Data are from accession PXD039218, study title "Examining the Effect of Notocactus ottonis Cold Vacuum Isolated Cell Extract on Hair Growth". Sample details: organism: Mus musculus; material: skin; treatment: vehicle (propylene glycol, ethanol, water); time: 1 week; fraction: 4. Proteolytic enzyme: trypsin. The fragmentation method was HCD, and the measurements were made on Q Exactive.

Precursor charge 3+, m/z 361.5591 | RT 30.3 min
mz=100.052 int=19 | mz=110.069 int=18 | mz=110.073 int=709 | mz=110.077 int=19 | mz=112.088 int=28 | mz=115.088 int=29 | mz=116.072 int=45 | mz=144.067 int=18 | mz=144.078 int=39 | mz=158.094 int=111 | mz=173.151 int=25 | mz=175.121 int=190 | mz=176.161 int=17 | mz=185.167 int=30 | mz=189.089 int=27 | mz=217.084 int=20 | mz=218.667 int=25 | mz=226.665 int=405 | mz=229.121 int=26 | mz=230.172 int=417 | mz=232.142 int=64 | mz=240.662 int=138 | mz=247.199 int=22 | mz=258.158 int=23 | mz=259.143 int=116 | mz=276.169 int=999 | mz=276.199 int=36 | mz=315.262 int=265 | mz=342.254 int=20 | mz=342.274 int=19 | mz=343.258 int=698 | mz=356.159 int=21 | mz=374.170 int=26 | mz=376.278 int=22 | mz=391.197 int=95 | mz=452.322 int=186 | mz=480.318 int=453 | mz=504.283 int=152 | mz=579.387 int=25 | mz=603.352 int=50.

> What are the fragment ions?
y2+ 276.17, Imm-H 110.07, b1+ 343.26, b2+ 480.32, cleaved tag 230.17, a1+ 315.26, y1+ 175.12, a2+ 452.32, y4+ 504.28, b2++ 240.66, y2-NH3+ 259.14, y1-NH3+ 158.09, y3+ 391.20, y5+ 603.35, Imm-R-NH3 112.09, int DT-CO 189.09, y3-NH3+ 374.17, int LD 229.12, b3+ 579.39, y2-H2O+ 258.16, int DT 217.08

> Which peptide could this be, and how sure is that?
[TMT6plex]-LHVLDTR
Confidence: 0.99
Other possibilities: none found

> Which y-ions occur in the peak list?
y1, y2, y3, y4 and y5.

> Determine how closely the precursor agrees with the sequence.
Calculation gives m/z 361.5555, hence an error of +9.9 ppm.